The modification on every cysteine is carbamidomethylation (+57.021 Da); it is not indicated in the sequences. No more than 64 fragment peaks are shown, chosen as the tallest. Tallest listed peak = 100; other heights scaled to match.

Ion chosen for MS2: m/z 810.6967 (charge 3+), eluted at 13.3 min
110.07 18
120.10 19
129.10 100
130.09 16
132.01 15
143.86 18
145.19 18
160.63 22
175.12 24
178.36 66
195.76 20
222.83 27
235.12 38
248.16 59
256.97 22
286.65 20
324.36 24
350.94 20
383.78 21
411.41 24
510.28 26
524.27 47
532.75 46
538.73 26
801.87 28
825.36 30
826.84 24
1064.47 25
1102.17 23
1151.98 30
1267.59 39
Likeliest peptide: KAMSEEESNSAANQKDADFETK
ID confidence: 60%
Other possibilities: anything else, 40%
Measured neutral mass: 2429.068 Da
Peak labels: 129.10 = y_1-H2O | 130.09 = y_1-NH3 | 248.16 = y_2 | 524.27 = y_4 | 532.75 = y_9-NH3²⁺ | 825.36 = y_7 | 1064.47 = y_9-NH3

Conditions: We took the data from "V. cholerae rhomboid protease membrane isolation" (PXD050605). Origin (species): Vibrio cholerae O1 biovar El Tor str. N16961. Experimental condition: strain: N16961; material: membrane fraction; fraction: gel band 10. Enzyme: trypsin. MS/MS acquired on Orbitrap Fusion Lumos.